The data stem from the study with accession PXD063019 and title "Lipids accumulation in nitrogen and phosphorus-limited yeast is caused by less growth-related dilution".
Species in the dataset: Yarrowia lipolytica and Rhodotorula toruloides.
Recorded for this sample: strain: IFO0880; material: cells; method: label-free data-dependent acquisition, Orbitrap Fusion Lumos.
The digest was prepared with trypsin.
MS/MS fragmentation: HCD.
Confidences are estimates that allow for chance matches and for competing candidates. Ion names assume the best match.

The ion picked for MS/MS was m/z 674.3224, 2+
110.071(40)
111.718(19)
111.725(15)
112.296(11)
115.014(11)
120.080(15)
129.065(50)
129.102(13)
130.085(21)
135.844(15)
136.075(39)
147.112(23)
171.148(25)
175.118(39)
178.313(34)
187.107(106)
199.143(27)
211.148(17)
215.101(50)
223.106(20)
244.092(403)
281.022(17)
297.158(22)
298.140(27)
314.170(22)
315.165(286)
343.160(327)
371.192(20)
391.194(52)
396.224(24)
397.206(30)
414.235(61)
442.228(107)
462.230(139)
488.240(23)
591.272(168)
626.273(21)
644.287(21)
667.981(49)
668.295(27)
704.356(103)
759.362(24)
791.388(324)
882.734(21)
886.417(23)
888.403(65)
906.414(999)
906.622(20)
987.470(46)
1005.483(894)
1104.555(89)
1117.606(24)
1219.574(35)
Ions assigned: 175.118 = y(1); 391.194 = y(3); 462.230 = y(4); 591.272 = y(5); 704.356 = y(6); 791.388 = y(7); 906.414 = y(8); 1005.483 = y(9); 1104.555 = y(10); 1219.574 = y(11); 129.065 = b(2); 244.092 = b(3); 343.160 = b(4); 442.228 = b(5); 644.287 = b(7); 886.417 = b(9); 888.403 = y(8)-H2O; 987.470 = y(9)-H2O; 626.273 = b(7)-H2O; 315.165 = a(4); 414.235 = a(5); 171.148 = int(VV-CO); 187.107 = int(DV-CO); 199.143 = int(VV); 215.101 = int(DV); 314.170 = int(DVV)
Shortlist:
1) GADVVDSLEASER (confidence 0.99)
Chemical formula: C54H90N16O24
Calculated mass: 1346.6314 Da
Mass error: -0.8 ppm
Share of listed intensity explained: 88%
Cleavages seen: 10 of 12
Precursor neutral mass: 1346.630 Da